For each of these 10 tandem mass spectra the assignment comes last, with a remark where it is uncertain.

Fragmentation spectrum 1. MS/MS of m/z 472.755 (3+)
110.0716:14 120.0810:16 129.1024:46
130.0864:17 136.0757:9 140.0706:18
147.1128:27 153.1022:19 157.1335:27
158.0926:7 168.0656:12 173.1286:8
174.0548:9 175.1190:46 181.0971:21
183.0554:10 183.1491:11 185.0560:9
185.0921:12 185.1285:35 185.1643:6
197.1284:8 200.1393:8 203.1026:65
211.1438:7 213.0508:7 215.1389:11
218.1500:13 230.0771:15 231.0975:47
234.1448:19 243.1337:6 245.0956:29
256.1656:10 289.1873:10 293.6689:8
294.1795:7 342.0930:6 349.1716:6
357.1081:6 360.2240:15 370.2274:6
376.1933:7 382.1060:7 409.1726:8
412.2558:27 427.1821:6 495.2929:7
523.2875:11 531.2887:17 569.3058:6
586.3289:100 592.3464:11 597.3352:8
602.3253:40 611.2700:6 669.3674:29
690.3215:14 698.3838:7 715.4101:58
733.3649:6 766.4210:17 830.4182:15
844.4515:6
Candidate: none found

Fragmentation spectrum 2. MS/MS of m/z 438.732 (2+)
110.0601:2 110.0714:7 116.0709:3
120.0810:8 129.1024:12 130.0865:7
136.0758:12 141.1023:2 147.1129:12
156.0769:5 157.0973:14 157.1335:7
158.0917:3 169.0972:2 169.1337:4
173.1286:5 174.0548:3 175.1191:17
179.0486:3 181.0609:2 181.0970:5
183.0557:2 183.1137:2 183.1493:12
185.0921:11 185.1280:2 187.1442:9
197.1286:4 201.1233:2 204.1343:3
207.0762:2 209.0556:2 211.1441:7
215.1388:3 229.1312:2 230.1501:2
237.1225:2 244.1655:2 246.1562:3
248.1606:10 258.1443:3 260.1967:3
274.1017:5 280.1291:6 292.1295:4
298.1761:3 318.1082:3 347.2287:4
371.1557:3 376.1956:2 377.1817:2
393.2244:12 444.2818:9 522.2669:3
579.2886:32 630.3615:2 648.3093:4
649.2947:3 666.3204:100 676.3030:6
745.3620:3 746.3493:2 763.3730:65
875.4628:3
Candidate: LPSGEFAR (0.99)
Peak assignments:
mz,ion
120.0810,imm(F)
157.0973,int. PS-CO
158.0917,y(1)-NH3
175.1191,y(1)
183.1493,a(2)
185.0921,int. PS
211.1441,b(2)
229.1312,y(2)-NH3
246.1562,y(2)
274.1017,int. SGE
298.1761,b(3)
371.1557,int. PSGE
376.1956,y(3)-NH3
393.2244,y(3)
522.2669,y(4)
579.2886,y(5)
648.3093,y(6)-H2O
649.2947,y(6)-NH3
666.3204,y(6)
745.3620,y(7)-H2O
746.3493,y(7)-NH3
763.3730,y(7)

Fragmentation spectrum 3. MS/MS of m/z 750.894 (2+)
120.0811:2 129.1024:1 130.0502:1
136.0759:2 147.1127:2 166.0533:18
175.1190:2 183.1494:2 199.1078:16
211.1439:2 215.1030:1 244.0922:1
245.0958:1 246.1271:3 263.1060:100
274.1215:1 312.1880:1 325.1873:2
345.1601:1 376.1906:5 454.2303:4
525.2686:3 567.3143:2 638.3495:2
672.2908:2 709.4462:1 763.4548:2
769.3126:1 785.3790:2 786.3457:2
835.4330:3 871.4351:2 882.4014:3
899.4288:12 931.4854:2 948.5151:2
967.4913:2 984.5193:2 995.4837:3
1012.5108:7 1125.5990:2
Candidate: unidentified

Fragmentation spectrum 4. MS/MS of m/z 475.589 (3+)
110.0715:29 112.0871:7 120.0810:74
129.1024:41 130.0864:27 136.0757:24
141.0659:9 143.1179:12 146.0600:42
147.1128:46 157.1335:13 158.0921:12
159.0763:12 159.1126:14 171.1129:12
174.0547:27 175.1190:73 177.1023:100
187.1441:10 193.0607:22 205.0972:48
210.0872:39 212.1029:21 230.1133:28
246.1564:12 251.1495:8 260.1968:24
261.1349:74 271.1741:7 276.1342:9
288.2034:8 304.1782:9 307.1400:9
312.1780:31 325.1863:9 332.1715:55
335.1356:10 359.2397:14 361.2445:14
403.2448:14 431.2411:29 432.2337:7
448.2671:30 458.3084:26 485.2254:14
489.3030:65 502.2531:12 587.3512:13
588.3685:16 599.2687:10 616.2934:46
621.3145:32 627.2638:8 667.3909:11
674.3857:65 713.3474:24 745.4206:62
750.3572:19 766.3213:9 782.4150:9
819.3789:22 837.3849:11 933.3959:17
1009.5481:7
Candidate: unknown

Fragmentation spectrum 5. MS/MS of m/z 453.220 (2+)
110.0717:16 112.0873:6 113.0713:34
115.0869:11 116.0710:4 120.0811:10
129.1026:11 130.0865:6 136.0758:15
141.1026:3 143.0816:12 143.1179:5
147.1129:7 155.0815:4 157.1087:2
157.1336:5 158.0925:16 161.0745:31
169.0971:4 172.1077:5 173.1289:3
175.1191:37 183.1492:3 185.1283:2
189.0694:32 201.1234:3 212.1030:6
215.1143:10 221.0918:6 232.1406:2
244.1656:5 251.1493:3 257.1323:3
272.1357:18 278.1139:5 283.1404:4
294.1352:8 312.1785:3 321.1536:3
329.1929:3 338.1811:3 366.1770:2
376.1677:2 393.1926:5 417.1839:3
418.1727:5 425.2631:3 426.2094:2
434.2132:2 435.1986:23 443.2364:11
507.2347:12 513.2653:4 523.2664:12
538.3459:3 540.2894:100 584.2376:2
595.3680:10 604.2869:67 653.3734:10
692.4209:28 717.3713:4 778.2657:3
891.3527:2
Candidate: GMLPNAM(ox)R (0.90)
Peak assignments:
mz,ion
112.0873,imm(R-NH3)
157.1087,y(1)-H2O
158.0925,y(1)-NH3
161.0745,a(2)
175.1191,y(1)
189.0694,b(2)
283.1404,int. PNA
294.1352,y(5)-NH3++
329.1929,y(3)-CH4SO
376.1677,y(3)-NH3
393.1926,y(3)
443.2364,y(4)-CH4SO
507.2347,y(4)
540.2894,y(5)-CH4SO
604.2869,y(5)
653.3734,y(6)-CH4SO
717.3713,y(6)

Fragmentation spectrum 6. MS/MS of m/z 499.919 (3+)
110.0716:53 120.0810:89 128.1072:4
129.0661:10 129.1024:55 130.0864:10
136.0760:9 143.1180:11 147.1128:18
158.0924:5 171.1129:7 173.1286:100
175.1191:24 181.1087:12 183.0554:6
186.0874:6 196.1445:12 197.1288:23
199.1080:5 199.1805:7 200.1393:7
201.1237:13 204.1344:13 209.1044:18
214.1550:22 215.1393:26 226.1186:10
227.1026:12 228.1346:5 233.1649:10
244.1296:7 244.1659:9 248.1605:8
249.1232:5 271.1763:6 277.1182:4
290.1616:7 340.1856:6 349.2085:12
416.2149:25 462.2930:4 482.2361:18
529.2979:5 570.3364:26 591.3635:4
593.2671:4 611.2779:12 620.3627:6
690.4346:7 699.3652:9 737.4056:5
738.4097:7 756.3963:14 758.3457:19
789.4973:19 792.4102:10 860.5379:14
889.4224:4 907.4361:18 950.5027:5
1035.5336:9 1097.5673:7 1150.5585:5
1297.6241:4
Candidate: not identified

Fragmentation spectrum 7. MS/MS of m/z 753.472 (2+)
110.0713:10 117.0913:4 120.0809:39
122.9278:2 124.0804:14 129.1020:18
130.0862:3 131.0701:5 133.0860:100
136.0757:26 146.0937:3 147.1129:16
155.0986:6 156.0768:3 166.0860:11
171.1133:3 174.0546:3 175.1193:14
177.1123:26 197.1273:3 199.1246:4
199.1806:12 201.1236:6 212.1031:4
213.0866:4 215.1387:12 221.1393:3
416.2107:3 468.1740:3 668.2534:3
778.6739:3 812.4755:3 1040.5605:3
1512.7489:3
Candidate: no reliable match

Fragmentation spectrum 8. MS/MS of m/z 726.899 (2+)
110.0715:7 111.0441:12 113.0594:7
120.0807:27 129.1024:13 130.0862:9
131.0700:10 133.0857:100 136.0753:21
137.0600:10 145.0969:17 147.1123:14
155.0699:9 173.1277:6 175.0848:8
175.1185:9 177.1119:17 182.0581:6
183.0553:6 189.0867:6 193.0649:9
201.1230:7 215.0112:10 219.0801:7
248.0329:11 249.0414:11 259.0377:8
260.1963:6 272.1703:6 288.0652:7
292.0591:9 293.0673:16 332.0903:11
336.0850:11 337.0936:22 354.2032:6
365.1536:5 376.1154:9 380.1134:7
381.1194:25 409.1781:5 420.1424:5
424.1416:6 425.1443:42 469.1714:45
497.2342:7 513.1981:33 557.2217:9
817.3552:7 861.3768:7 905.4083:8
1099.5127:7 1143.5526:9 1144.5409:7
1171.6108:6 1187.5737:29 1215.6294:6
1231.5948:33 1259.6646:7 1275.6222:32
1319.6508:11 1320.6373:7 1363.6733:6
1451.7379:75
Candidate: no confident match

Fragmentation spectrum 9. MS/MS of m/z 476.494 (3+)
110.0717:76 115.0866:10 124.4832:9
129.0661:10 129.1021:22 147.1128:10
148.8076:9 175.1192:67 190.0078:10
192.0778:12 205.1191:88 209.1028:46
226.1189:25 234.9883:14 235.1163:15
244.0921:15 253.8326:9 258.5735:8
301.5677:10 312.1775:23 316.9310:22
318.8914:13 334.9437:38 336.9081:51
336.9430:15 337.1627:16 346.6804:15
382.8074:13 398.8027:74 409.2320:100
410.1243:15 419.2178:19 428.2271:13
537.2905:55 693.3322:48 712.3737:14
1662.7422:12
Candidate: unassigned

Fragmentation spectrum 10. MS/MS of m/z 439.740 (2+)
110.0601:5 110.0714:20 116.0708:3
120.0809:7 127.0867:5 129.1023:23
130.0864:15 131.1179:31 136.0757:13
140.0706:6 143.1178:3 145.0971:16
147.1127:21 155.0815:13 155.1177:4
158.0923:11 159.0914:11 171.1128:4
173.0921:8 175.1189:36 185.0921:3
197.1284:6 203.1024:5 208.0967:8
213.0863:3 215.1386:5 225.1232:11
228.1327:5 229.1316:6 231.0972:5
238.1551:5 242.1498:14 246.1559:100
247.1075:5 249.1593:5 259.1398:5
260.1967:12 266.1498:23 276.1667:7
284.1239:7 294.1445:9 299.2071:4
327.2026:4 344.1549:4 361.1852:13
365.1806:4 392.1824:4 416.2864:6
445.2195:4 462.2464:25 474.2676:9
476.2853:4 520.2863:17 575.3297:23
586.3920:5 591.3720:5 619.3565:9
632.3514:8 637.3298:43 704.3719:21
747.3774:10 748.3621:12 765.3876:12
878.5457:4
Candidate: IQYLDAR (0.98)
Peak assignments:
mz,ion
136.0757,imm(Y)
158.0923,y(1)-NH3
175.1189,y(1)
225.1232,b(2)-NH3
229.1316,y(2)-NH3
242.1498,b(2)
246.1559,y(2)
344.1549,y(3)-NH3
361.1852,y(3)
392.1824,int. YLD
474.2676,y(4)
637.3298,y(5)
747.3774,y(6)-H2O
748.3621,y(6)-NH3
765.3876,y(6)

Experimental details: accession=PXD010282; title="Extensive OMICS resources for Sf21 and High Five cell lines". The study covers Spodoptera frugiperda and Trichoplusia ni. The peptides come from proteins digested with trypsin. Fragments with a clear isotope pattern were recalculated as singly charged ions.